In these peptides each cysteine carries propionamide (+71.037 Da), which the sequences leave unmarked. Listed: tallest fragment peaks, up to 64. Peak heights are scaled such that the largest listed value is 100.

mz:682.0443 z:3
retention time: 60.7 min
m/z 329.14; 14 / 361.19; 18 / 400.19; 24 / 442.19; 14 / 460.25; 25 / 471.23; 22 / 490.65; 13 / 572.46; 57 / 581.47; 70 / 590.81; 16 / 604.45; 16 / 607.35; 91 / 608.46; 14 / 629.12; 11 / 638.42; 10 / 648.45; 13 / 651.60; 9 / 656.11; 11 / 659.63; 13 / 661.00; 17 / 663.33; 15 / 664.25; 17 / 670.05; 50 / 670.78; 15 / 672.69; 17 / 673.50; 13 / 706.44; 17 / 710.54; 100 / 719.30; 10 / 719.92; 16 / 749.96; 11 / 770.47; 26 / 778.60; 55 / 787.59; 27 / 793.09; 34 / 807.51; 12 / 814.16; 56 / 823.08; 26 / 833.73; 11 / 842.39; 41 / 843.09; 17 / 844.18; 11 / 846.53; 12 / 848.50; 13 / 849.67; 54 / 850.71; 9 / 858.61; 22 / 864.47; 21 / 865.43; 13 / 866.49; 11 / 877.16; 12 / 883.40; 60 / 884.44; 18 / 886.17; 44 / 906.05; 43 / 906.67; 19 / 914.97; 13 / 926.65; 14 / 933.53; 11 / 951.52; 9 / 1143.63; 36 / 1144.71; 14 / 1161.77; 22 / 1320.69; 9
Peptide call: SQLAAGQNLPLSGTVFVSVR (confidence 0.99)
Modifications: none | Elemental formula: C90H150N26O28 | Calculated mass: 2043.1113 Da | Intensity explained: 68% | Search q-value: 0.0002
Fragment assignments:
y3	361.19
y4	460.25
y5	607.35
y6	706.44
y7	807.51
y8	864.47
y9	951.52
y11	1161.77
y11++	581.47
y15++	787.59
y16++	823.08
y17++	858.61
y18++	914.97
b3	329.14
b4	400.19
b5	471.23
b8	770.47
b9	883.40
b10++	490.65
b12++	590.81
b14++	670.05
b15++	719.30
b16++	793.09
b17++	842.39
b18++	886.17
y9-H2O	933.53
y11-H2O++	572.46
y15-H2O++	778.60
b14-H2O	1320.69
b14-H2O++	661.00
b15-H2O++	710.54
b18-H2O++	877.16
b19-H2O++	926.65
y4-H2O or b9++	442.19
y5 13C	608.46
b9 13C	884.44

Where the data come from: Sample details: run type: fraction series; organism: Methanosaeta and Candidatus Velamenicoccus archaeovorus (enrichment culture); material: cells; medium: methanogenic medium with limonene as carbon source; extract: 10 000 S pellet (10kS cells); fraction: gel slice 02. Proteolytic enzyme: trypsin. Data were collected with CID fragmentation on LTQ Orbitrap Velos. MS2 resolution: low (0.5 m/z tolerance).